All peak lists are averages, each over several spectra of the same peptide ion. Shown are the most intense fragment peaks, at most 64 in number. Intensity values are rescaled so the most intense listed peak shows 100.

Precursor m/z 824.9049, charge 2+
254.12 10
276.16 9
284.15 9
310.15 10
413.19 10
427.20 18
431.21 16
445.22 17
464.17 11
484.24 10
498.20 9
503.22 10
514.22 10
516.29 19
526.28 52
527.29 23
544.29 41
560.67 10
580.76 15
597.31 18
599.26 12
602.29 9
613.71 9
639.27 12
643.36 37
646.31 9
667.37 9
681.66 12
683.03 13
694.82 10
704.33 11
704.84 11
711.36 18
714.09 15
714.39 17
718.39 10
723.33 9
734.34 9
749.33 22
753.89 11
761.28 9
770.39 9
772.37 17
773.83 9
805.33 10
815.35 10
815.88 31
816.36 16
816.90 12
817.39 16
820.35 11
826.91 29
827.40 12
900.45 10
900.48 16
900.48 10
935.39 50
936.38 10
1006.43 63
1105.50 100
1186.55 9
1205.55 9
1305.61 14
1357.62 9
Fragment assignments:
276.16 → y2
749.33 → y6
935.39 → y8
1006.43 → y9
1105.50 → y10
1305.61 → y12
445.22 → b4
544.29 → b5
643.36 → b6
714.39 → b7
900.45 → b9
1186.55 → y11-18
694.82 → y13-18^2
526.28 → b5-18
516.29 → a5
815.88 → precursor-18^2
431.21 → int ETTV
Top hit: LETTVVADAQTEDTR
Confidence in the match: 99%
Chemical formula: C67H113N19O29
Calculated mass: 1647.7952 Da
Explained intensity: 48%

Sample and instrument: Sampled organism(s): Zea mays. Fragmentation was done with CID.